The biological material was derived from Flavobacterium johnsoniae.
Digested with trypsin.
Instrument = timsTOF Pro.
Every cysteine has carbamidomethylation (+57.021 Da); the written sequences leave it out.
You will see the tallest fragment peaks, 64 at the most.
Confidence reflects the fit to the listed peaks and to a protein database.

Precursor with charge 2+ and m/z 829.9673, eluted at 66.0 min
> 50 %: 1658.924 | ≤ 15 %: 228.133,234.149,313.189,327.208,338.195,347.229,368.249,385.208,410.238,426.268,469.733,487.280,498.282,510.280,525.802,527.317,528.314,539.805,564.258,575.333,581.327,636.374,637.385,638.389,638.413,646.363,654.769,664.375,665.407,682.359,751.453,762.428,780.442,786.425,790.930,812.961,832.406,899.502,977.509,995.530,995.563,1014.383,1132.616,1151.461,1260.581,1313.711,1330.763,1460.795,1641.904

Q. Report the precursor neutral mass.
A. 1657.920 Da; that is (m/z − 1.00728) times 2.

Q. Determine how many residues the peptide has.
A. Number of residues: 15.

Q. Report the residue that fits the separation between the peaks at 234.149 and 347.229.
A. The residue matching the gap of 113.080 is leucine or isoleucine (L/I), residue mass 113.084.

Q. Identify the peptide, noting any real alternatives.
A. VVLNTHPFVAAYLSK (high)

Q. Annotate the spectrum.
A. y2 234.149, y3 347.229, y5 581.327, y9 995.563, y9^2 498.282, y10 1132.616, y13 1460.795, y14^2 780.442, b4 426.268, b5 527.317, b6 664.375, b10^2 539.805, b11^2 575.333, b6-18 646.363, precursor 1658.924

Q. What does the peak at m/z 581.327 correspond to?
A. The peak at m/z 581.327 is y5: the last 5 residues (AYLSK), charge 1+.

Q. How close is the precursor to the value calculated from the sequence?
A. The mass error is +0.5 ppm, as the calculated m/z is 829.9669.

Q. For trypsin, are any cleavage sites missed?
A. None present.